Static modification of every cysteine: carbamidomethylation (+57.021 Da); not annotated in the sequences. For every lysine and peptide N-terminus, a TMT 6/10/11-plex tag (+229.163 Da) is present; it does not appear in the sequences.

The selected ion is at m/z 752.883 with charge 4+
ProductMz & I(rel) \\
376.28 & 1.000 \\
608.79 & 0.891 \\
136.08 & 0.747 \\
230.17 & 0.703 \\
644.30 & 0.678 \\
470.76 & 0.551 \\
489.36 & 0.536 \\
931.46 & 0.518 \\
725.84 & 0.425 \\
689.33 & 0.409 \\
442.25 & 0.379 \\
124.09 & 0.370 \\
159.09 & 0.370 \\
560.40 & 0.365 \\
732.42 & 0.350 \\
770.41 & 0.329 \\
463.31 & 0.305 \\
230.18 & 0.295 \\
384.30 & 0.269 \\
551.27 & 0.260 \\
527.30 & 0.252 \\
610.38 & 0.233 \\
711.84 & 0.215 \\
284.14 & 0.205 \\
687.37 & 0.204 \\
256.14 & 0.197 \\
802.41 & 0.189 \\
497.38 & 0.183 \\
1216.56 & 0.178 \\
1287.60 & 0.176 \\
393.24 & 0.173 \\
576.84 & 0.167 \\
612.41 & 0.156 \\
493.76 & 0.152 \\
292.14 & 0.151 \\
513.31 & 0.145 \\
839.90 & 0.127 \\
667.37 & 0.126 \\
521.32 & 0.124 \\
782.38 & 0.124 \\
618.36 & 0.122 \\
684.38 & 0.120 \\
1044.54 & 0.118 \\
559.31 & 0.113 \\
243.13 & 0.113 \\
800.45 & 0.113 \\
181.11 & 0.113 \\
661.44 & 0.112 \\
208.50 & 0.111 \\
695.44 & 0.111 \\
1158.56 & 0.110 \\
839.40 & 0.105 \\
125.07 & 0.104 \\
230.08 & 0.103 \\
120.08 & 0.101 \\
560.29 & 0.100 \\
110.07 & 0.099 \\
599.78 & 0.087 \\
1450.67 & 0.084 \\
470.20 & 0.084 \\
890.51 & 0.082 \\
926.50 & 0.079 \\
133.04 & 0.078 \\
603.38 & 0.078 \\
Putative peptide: RLEENDDDAYLNSPWADNTALK
P(correct): 0.99
Formula: C125[13C]8H204N32[15N]2O45
Theoretical neutral mass: 3007.4929 Da
Protein: Cilia- and flagella-associated protein 298 (CFAP298, P57076)
Residues the ladder does not order: R1-D6, S13-A16, D17-N18
Annotation: immonium Y at 136.08 | immonium W at 159.09 | internal ND at 230.08 | whole tag at 230.17 | internal LE at 243.13 | internal PW-CO at 256.14 | internal PW at 284.14 | y1 at 376.28 | internal PWAD at 470.20 | y2 at 489.36 | b6²⁺ at 493.76 | b7²⁺ at 551.27 | y3 at 560.40 | b8-H2O²⁺ at 599.78 | b8²⁺ at 608.79 | b9²⁺ at 644.30 | y4 at 661.44 | b10²⁺ at 725.84 | b11²⁺ at 782.38 | b12²⁺ at 839.40 | b12²⁺ M+1 at 839.90 | y6 at 890.51 | b8 at 1216.56 | b9 at 1287.60 | b10 at 1450.67

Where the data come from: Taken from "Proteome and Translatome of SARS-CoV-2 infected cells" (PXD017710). Source organism: Homo sapiens. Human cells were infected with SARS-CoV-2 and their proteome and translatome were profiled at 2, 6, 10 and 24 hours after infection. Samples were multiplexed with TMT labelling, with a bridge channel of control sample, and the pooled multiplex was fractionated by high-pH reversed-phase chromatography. Conditions of this sample: run type: fraction series; material: cells; fraction: 3. Digestion: trypsin. Fragmentation by HCD; spectra measured on Q Exactive HF.